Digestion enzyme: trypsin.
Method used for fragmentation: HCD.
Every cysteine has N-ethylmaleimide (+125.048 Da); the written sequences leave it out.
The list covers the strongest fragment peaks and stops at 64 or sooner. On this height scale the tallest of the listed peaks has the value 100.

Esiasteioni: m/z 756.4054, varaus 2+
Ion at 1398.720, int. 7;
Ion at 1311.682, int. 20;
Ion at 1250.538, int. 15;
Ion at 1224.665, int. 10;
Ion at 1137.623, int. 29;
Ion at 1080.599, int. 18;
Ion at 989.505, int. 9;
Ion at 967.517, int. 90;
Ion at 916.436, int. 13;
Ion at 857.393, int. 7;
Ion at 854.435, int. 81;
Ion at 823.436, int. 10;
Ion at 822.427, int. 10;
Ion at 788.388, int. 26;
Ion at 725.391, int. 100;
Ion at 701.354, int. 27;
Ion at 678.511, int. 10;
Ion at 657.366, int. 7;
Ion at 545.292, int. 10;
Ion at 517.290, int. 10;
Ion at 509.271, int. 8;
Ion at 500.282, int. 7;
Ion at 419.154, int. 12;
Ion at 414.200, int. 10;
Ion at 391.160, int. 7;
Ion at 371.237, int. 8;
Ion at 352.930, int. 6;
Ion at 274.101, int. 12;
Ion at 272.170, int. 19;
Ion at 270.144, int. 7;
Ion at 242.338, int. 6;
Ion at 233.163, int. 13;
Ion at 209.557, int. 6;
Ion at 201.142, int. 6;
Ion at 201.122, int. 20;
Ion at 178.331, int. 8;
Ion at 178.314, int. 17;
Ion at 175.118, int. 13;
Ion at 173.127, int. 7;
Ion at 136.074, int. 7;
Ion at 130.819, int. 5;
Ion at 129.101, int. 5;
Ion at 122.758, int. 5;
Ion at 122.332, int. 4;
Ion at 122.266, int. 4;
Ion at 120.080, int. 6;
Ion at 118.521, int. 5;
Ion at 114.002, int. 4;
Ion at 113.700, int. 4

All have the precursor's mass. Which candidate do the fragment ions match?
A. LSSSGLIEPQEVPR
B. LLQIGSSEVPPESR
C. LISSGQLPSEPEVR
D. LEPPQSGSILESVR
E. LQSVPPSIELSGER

A fits best.

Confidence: 99%
Peak labels: y6 at 725.391 | y8 at 967.517 | y7 at 854.435 | y10 at 1137.623 | b2 at 201.122 | y12 at 1311.682 | y2 at 272.170 | y9 at 1080.599 | y1 at 175.118 | b5-H2O at 414.200 | y11 at 1224.665 | b6 at 545.292 | y3 at 371.237 | y13 at 1398.720 | b3-H2O at 270.144 | a2 at 173.127 | y4 at 500.282